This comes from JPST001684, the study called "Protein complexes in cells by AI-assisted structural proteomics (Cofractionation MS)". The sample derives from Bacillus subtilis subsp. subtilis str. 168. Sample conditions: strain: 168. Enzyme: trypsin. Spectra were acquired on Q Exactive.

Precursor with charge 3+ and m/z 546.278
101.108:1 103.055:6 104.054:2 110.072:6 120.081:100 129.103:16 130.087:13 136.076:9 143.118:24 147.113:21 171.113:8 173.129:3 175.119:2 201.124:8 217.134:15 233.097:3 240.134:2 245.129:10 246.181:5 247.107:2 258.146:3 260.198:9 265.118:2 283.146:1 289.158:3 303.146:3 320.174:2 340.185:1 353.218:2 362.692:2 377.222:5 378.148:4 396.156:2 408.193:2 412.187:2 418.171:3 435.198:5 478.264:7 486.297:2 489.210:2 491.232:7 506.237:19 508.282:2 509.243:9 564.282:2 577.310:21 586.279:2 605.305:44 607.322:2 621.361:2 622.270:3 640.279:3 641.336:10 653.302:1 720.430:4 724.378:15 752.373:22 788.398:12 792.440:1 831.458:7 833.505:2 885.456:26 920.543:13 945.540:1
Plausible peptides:
1. YRDAVFPFYTMVK: 99%
Matched intensity: 81%
Cleavages seen: 10 of 12
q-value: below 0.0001
From protein: UPF0735 ACT domain-containing protein YszB (yszB, P21204)
Order not fixed by the main ion series: Y1-R2, Y9-T10
Peak assignments:
101.11 → imm. K
104.05 → imm. M
120.08 → imm. F
129.10 → y1-H2O
130.09 → y1-NH3
136.08 → imm. Y
143.12 → internal-AV-CO
147.11 → y1
171.11 → internal-AV
217.13 → internal-FP-CO
233.10 → internal-TM
245.13 → internal-FP
246.18 → y2
247.11 → internal-YT-H2O
265.12 → internal-YT
303.15 → b2-NH3
320.17 → b2
377.22 → y3
378.15 → internal-YTM-H2O
396.16 → internal-YTM
408.19 → internal-PFY
412.19 → internal-FYT
418.17 → b3-NH3
435.20 → b3
489.21 → b4-NH3
506.24 → b4
509.24 → internal-PFYT
577.31 → a5
605.31 → b5
640.28 → internal-PFYTM
641.34 → y5
724.38 → a6
752.37 → b6
788.40 → y6
885.46 → y7